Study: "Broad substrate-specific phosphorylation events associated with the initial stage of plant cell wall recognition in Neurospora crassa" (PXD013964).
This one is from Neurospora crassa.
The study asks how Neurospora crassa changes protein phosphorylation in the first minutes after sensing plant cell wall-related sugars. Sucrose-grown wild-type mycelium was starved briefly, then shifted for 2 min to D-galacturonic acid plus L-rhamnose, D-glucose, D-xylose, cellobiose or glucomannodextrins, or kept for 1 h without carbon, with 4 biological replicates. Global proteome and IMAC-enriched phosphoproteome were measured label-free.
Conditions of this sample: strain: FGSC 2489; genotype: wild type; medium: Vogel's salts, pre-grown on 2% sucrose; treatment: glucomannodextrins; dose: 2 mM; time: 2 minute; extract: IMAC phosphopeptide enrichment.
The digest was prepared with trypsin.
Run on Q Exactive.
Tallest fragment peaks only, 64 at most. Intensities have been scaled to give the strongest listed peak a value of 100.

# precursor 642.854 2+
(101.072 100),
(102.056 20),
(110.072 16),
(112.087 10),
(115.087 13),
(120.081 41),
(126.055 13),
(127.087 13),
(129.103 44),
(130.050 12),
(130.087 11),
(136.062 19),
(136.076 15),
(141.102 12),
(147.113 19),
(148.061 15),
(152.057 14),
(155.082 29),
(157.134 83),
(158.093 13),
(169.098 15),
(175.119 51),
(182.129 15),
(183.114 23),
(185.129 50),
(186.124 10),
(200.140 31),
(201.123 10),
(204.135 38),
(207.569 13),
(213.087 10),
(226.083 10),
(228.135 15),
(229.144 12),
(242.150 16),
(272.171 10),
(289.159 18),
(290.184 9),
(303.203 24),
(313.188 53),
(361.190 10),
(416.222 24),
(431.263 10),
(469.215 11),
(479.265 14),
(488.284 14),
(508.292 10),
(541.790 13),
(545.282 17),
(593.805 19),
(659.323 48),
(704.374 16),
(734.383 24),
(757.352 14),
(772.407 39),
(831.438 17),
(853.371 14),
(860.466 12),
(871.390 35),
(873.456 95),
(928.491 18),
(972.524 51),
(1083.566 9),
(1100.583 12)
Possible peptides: {"ALQVTLNQQGGR": "high"}
PTMs: none
Formula: C53H93N19O18
Calculated monoisotopic mass: 1283.6946 Da
Explained intensity: 45%
Cleavages seen: 8 of 11
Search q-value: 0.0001
Source protein: Sulfate adenylyltransferase (cys-11, Q7SE75)
Location: 415-426
Organism: Neurospora crassa
Annotated peaks:
101.072 → imm(Q)
112.087 → imm(R-NH3)
157.134 → a2
158.093 → y1-NH3
175.119 → y1
185.129 → b2
289.159 → y3
313.188 → b3
541.790 → y10-H2O^2+
545.282 → y5
659.323 → y6
772.407 → y7
873.456 → y8
972.524 → y9
1083.566 → y10-NH3
1100.583 → y10